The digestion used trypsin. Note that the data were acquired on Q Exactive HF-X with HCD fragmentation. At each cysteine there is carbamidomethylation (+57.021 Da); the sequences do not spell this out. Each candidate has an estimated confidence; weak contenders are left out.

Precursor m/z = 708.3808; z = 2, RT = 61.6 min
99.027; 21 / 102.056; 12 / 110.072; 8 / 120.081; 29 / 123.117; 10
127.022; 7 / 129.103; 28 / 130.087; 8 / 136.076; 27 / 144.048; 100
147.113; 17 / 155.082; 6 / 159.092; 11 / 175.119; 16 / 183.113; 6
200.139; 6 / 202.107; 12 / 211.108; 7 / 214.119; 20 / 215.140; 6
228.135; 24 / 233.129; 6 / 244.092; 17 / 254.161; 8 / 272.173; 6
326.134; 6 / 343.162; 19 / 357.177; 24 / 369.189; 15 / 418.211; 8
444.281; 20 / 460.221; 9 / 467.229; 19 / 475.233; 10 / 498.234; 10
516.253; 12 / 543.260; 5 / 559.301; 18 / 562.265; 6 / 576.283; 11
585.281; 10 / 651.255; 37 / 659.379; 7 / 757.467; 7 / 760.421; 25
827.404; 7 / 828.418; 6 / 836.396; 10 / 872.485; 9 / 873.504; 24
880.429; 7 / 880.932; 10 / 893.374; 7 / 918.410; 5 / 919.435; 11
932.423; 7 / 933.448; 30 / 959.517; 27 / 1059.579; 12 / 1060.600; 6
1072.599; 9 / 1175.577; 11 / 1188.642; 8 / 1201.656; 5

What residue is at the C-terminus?
Lysine, symbol K.

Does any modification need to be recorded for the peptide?
Negative.

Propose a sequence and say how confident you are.
INEWITNTPSLK (0.99)

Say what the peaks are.
y1 at 147.113 | y4 at 444.281 | y6 at 659.379 | y7 at 760.421 | y8 at 873.504 | y9 at 1059.579 | y10 at 1188.642 | b2 at 228.135 | b3 at 357.177 | b4 at 543.260 | y1-H2O at 129.103 | y1-NH3 at 130.087 | b2-NH3 at 211.108 | a2 at 200.139 | immonium E at 102.056 | immonium W at 159.092

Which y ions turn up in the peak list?
y1, y4, y6, y7, y8, y9 and y10.

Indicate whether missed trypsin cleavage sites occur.
The peptide contains none.

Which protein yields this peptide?
GDP-mannose 6-dehydrogenase (ALGD2, D7FM80), residues 287 to 298.

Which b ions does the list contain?
b2, b3 and b4.